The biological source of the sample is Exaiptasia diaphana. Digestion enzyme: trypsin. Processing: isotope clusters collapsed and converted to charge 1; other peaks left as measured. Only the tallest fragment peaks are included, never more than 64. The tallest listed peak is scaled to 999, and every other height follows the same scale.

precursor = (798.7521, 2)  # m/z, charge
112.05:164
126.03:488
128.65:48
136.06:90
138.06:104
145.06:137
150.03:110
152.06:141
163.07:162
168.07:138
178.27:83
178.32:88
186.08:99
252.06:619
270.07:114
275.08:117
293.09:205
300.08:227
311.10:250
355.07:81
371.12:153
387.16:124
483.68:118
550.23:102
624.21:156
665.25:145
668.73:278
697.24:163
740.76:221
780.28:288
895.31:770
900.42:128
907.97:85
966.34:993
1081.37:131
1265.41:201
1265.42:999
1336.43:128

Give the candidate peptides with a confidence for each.
RDDYDDDADS[+79.9663]DAGS
Chance of being right: 99%

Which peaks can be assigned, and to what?
- b11-H3PO4, 1265.42
- b8, 966.34
- b7, 895.31
- b6, 780.28
- b12-H3PO4^2, 668.73
- b13-H3PO4^2, 697.24
- y2, 163.07
- b5, 665.25
- y2-H2O, 145.06
- b9, 1081.37
- b3, 387.16
- b8^2, 483.68
- b4, 550.23